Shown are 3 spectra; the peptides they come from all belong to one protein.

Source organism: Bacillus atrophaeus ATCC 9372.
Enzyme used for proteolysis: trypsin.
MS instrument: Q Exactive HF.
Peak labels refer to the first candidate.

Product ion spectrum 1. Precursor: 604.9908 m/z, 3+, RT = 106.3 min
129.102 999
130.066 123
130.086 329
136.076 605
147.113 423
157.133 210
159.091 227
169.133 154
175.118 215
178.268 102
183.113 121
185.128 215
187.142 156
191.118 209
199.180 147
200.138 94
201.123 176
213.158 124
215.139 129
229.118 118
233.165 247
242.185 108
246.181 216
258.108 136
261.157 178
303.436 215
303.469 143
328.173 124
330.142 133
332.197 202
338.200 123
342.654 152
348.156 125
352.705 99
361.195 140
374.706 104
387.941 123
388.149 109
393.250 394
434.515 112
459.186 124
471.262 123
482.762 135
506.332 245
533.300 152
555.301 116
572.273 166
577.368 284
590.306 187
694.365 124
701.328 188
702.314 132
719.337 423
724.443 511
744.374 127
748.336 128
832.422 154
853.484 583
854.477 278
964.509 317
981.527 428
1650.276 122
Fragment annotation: y1 (147.113); y2 (246.181); y3 (393.250); y4 (506.332); y5 (577.368); y6 (724.443); y7 (853.484); y8 (981.527); b2 (242.185); b4 (471.262); b6 (719.337); b7 (832.422); y1-H2O (129.102); y1-NH3 (130.086); y8-NH3 (964.509); y8-NH3++ (482.762); b6-H2O (701.328); b6-NH3 (702.314); internal-EFA-H2O (330.142); internal-FAL (332.197); internal-EFA (348.156)
Peptide: LKDNM[Oxidation]TLQEFALFVK 99%

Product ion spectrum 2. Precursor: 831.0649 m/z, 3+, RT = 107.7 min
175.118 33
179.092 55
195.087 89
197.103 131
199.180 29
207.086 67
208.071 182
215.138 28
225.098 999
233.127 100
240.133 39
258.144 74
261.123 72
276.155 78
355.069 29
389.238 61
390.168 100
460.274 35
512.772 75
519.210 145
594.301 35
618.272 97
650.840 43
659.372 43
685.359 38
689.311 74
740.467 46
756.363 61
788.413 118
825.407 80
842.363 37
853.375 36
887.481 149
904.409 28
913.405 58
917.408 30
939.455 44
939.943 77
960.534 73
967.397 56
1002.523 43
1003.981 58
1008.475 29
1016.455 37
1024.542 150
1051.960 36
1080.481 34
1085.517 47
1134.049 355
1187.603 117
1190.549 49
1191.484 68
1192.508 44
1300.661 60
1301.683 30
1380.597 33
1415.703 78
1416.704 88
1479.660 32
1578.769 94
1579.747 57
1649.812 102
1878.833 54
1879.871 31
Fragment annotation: y2 (276.155); y3 (389.238); y4 (460.274); y6 (659.372); y7 (788.413); y8 (887.481); y9 (1024.542); y9++ (512.772); y10 (1187.603); y10++ (594.301); y11++ (650.840); y12 (1415.703); y13 (1578.769); y14 (1649.812); y14++ (825.407); y16++ (939.455); y17++ (1003.981); y18++ (1085.517); y19++ (1134.049); y19+++ (756.363); b2 (225.098); b7 (842.363); b8 (913.405); b10 (1191.484); b17++ (1016.455); b18++ (1051.960); y2-H2O (258.144); b2-H2O (207.086); a2 (197.103); internal-PY-CO (233.127); internal-PY (261.123); internal-PYEE (519.210); internal-PYEEV (618.272); internal-PYEEVA (689.311); y12 M+1 (1416.704)
Peptide: SHPYEEVAYDIYHVEQAAIEK 99%

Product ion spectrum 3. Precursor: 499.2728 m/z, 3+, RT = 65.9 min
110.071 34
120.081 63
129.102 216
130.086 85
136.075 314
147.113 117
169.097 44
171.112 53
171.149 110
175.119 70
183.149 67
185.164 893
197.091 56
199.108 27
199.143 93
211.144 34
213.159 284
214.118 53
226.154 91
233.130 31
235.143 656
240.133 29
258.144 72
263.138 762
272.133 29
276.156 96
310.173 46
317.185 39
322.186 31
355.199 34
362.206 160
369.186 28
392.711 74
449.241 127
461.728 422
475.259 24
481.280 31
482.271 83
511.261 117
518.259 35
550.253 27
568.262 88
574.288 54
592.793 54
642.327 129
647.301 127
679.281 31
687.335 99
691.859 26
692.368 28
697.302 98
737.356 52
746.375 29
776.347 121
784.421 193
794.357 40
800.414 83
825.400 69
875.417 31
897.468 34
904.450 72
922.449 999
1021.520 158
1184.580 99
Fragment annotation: y1 (147.113); y2 (276.156); y4 (568.262); y5 (697.302); y6 (825.400); y7 (922.449); y7++ (461.728); y8 (1021.520); y8++ (511.261); y9 (1184.580); y9++ (592.793); y10++ (642.327); y11++ (691.859); b2 (213.159); y1-H2O (129.102); y1-NH3 (130.086); y2-H2O (258.144); y4-H2O (550.253); a2 (185.164); internal-VV-CO (171.149); internal-VV (199.143); internal-PK (226.154); internal-VY-CO (235.143); internal-VY (263.138); internal-PKE (355.199); internal-VVY (362.206); internal-PKEY (518.259); internal-PKEYE (647.301); internal-PKEYEE (776.347); immonium Y (136.075)
Peptide: LVVYVPKEYEEK 99%

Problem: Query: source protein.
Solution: GTP cyclohydrolase 1 type 2 homolog (BATR1942_10895, A0ABM5LZ70).

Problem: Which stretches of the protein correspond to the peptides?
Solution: LVVYVPKEYEEK (140-151), SHPYEEVAYDIYHVEQAAIEK (223-243), LKDNMTLQEFALFVK (251-265).

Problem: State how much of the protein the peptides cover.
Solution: The coverage comes to 48 of 373 residues, or 13%.